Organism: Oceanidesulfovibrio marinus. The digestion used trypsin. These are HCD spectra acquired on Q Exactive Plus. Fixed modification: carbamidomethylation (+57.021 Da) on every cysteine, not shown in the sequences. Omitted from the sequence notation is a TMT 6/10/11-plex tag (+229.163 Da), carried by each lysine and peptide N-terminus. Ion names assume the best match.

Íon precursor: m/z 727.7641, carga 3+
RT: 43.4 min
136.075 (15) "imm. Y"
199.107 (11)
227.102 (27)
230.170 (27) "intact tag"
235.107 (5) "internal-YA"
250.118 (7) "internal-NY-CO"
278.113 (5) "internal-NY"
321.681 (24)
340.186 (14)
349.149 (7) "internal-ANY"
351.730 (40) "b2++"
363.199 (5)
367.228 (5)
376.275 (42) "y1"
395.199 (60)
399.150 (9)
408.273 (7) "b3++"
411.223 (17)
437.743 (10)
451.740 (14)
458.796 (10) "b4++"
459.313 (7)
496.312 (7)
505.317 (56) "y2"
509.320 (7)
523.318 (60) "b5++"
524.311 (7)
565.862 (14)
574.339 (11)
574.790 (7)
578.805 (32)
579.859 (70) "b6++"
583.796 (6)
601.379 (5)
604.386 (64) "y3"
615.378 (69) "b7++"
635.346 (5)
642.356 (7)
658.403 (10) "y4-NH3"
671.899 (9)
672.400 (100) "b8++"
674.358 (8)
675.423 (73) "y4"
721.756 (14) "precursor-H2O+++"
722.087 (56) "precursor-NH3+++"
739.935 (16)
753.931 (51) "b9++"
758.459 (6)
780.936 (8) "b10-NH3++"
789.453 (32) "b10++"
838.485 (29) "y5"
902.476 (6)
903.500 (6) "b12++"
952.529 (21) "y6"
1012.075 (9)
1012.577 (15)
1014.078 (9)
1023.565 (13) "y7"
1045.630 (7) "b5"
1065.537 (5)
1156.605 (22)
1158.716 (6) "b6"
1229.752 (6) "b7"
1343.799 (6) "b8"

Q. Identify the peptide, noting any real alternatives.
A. {"KDLTELANYAVEK": 0.99}

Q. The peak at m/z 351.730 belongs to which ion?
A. m/z 351.730 is identified as b2++, representing the first 2 residues (KD), charge 2+.

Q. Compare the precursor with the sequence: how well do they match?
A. We calculate m/z 727.7626, so the error is +2.0 ppm.

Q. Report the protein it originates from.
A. Pre-heme d1 synthase (ahbC, A0A6P1ZKS9), residues 101 to 113.

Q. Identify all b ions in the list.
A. b2, b3, b4, b5, b6, b7, b8, b9, b10 and b12.